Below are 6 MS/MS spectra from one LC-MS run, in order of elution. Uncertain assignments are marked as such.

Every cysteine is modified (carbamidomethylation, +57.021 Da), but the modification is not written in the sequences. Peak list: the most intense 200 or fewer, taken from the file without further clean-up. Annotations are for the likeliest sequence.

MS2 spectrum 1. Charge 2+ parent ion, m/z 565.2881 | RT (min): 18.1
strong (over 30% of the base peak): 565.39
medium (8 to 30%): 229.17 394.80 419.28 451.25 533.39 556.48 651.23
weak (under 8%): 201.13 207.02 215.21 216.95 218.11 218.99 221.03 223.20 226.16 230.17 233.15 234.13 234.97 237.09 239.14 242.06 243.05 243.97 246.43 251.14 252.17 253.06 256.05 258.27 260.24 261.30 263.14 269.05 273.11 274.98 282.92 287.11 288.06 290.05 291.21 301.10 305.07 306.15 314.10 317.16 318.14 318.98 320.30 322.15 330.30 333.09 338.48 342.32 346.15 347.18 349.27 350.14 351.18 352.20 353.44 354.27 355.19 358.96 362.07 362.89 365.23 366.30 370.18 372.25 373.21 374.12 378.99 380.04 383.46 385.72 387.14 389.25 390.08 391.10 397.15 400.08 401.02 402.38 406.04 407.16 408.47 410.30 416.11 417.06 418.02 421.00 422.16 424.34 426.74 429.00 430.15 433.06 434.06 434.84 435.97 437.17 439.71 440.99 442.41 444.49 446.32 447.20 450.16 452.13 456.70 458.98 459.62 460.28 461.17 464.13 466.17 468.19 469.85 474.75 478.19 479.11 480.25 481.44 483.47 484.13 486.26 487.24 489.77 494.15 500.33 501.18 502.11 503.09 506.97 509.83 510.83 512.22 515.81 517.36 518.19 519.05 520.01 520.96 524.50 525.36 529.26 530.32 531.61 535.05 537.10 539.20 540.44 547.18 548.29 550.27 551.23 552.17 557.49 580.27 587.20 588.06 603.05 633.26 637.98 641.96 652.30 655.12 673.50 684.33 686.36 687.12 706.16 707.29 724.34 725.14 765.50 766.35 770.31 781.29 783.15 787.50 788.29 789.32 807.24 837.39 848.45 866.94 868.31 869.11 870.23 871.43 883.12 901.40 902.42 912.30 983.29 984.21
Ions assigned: 218.11 y2, 550.27 y5, 651.23 y6, 788.29 y7, 394.80 y7^2, 901.40 y8, 451.25 y8^2, 515.81 y9^2, 229.17 b2, 479.11 b4, 580.27 b5, 633.26 y6-18, 770.31 y7-18, 201.13 a2, 314.10 a3, 556.48 parent-18^2, 480.25 b4 13C, 551.23 y5 13C, 652.30 y6 13C, 789.32 y7 13C, 902.42 y8 13C
Plausible peptides:
#1 VEIHTNAM[+15.9949]AK, 0.99

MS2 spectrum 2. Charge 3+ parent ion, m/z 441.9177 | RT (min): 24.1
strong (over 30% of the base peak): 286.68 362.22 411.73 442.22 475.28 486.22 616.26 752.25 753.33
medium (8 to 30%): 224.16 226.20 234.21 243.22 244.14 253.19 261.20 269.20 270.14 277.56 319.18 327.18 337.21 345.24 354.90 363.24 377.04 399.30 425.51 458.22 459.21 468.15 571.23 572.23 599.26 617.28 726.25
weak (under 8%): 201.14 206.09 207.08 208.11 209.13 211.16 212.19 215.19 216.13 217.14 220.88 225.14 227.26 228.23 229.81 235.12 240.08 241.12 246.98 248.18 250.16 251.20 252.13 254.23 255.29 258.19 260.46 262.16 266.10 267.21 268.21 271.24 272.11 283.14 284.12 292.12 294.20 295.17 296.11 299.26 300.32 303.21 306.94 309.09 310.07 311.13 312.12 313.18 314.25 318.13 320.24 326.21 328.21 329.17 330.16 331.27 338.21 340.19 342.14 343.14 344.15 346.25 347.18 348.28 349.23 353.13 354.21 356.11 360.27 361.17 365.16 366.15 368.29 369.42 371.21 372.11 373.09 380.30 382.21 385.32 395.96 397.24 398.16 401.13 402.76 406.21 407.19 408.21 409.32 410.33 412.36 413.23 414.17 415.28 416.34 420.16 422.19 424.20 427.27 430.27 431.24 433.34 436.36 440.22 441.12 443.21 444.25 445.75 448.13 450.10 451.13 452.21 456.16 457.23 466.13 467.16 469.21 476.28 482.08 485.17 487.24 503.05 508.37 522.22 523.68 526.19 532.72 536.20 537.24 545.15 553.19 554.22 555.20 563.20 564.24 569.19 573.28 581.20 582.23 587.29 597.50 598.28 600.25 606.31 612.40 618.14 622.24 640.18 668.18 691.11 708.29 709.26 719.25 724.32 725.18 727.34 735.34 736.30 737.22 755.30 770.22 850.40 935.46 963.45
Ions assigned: none made
Plausible peptides: no confident match

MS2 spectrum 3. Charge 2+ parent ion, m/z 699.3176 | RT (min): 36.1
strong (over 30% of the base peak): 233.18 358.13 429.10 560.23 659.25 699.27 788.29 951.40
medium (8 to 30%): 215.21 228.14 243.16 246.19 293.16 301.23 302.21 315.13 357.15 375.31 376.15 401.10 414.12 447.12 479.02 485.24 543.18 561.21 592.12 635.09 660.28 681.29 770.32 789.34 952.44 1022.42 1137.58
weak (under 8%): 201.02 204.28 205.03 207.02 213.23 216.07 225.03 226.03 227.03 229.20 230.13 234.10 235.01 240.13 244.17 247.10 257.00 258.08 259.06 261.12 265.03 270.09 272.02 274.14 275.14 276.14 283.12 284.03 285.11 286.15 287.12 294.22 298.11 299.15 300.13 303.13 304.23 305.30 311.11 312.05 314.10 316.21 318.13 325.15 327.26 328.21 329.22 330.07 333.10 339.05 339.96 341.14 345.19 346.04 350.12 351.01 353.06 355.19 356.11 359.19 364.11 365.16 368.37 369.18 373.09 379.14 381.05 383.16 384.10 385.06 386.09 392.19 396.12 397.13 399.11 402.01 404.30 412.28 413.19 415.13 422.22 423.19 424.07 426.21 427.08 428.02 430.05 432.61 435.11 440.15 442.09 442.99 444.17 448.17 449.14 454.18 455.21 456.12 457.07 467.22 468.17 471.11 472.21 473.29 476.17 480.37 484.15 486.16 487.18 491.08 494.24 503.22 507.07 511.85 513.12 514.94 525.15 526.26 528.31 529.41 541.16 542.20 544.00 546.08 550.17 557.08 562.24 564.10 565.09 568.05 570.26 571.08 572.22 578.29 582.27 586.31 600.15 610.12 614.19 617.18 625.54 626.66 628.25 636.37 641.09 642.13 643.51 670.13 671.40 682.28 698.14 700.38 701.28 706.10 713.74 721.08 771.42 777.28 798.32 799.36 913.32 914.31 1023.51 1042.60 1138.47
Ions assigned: 246.19 y2, 375.31 y3, 503.22 y4, 560.23 y5, 659.25 y6, 788.29 y7, 951.40 y8, 1022.42 y9, 1137.58 y10, 261.12 b2, 447.12 b4, 610.12 b5, 228.14 y2-18, 357.15 y3-18, 485.24 y4-18, 543.18 y5-17, 770.32 y7-18, 243.16 b2-18, 429.10 b4-18, 592.12 b5-18, 233.18 a2, 358.13 b3-18 or y3-17, 430.05 b4-18 13C, 448.17 b4 13C, 544.00 y5-17 13C, 561.21 y5 13C, 660.28 y6 13C, 789.34 y7 13C, 952.44 y8 13C, 1138.47 y10 13C
Plausible peptides:
#1 EMDAYEVGQEVK, 0.99

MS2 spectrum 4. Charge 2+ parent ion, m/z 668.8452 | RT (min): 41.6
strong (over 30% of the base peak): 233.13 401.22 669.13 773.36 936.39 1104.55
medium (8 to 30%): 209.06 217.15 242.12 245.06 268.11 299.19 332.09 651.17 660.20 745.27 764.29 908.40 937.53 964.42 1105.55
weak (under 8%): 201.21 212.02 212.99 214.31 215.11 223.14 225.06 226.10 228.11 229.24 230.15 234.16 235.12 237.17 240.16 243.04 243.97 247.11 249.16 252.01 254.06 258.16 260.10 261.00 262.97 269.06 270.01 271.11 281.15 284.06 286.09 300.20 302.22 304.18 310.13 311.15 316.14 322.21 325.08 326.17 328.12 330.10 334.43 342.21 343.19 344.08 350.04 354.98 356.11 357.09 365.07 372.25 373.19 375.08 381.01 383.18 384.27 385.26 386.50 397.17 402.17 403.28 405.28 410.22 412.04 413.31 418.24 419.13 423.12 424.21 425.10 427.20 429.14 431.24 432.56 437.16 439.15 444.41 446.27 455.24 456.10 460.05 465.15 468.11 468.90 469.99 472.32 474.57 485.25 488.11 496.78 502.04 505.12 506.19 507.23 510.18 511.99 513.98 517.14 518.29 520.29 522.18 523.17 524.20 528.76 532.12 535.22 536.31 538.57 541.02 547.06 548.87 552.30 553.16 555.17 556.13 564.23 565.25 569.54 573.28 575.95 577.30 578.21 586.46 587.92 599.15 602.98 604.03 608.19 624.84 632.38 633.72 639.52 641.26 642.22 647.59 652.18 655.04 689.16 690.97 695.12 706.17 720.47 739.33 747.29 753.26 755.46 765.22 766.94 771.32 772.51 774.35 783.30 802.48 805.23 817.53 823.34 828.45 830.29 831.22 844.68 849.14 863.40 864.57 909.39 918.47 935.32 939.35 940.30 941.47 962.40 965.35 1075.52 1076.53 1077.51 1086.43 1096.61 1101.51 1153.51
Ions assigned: 233.13 y2, 304.18 y3, 401.22 y4, 564.23 y5, 242.12 b2, 343.19 b3, 472.32 b4, 773.36 b7, 936.39 b8, 1104.55 b10, 215.11 y2-18, 286.09 y3-18, 383.18 y4-18, 225.06 b2-17, 326.17 b3-17, 455.24 b4-17, 918.47 b8-18, 402.17 y4 13C, 565.25 y5 13C, 774.35 b7 13C, 937.53 b8 13C, 1105.55 b10 13C
Plausible peptides:
#1 KLTEMGIYPAVD, 0.99

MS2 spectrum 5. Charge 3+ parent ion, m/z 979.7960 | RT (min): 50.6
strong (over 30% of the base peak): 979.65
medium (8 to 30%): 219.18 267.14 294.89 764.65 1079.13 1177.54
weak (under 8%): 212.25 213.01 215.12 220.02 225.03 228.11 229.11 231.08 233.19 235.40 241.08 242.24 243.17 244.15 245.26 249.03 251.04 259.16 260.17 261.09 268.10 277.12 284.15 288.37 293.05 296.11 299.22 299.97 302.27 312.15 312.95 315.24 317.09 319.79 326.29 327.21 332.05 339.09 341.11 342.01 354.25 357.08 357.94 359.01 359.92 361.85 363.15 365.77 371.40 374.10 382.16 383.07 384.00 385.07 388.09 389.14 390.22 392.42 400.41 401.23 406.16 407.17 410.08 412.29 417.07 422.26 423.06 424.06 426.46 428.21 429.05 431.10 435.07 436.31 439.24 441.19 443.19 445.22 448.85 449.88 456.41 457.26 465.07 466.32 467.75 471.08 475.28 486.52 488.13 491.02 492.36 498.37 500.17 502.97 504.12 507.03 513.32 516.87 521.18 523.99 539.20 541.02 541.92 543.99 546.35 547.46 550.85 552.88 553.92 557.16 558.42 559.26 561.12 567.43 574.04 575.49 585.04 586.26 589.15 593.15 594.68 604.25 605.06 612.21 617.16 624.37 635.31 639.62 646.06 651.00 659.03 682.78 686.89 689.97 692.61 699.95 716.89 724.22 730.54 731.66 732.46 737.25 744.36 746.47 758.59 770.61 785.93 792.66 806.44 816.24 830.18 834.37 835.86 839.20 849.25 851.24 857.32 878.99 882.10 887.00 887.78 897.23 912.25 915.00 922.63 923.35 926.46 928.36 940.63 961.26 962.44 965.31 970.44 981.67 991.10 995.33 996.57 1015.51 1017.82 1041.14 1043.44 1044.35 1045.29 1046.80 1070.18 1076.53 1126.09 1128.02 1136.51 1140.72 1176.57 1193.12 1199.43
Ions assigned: 260.17 y2, 389.14 y3, 504.12 y4, 617.16 y5, 764.65 y13^2, 887.00 y15^2, 1079.13 y19^2, 1136.51 y20^2, 294.89 b2, 424.06 b3, 851.24 b7, 267.14 a2
Plausible peptides:
#1 YMEELNAELANMPDVERENAIDELK selected as M+1, 0.90
#2 YMEELN[+0.9840]AELANMPDVERENAIDELK, 0.10
Either deamidation, or the instrument picked a heavier isotope.

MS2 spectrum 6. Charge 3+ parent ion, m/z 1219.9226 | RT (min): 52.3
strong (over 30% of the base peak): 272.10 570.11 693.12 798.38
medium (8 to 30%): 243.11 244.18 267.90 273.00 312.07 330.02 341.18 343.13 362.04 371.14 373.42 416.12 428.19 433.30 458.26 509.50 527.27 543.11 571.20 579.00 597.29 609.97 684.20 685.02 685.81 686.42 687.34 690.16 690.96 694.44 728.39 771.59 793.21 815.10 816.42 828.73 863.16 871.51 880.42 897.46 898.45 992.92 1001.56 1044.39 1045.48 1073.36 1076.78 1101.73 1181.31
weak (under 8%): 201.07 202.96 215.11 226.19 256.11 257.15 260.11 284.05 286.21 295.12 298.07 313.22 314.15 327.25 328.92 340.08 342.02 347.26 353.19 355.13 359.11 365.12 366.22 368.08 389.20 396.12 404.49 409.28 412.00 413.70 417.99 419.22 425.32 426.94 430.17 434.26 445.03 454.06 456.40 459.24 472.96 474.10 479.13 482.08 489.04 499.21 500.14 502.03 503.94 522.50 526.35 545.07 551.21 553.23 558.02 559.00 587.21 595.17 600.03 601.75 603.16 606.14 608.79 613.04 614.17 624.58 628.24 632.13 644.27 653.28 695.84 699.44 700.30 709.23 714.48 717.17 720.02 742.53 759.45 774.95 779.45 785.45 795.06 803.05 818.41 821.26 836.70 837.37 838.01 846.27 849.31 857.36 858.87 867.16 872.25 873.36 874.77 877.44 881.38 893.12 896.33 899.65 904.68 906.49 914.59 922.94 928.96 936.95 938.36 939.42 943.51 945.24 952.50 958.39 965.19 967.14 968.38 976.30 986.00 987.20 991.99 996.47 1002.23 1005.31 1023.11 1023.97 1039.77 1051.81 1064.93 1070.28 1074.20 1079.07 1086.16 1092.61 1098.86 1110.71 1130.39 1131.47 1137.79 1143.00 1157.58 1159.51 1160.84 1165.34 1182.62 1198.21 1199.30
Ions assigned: 362.04 y3, 433.30 y4, 570.11 y5, 798.38 y7, 897.46 y8, 1044.39 y9, 1159.51 y10, 693.12 y13^2, 728.39 y14^2, 1181.31 y34^3, 272.10 b3, 371.14 b4, 458.26 b5, 821.26 b8, 958.39 b9, 1073.36 b10, 1130.39 b11, 686.42 b13^2, 1001.56 b19^2, 1101.73 b21^2, 416.12 y4-17, 527.27 b6-18, 871.51 b17-18^2, 244.18 a3, 343.13 y6^2 or a4, 880.42 b17^2 or y8-17, 459.24 b5 13C, 571.20 y5 13C, 1045.48 y9 13C, 1074.20 b10 13C
Plausible peptides:
#1 DGVVSSYLHDGLQEGDSIEISAPAGDFVLDHASQK selected as M+1, 0.99

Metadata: Sample origin: Bacillus subtilis subsp. subtilis NCIB 3610 = ATCC 6051 = DSM 10. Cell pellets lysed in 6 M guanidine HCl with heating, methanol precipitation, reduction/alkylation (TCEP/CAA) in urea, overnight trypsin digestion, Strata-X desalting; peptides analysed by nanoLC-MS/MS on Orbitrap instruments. Sample conditions: strain: NCIB 3610; material: pellicle biofilm cells; time: 32 h. The protein sample was treated with trypsin for digestion. Acquired with HCD fragmentation. Fragments were measured at unit resolution, so match them within 0.5 m/z.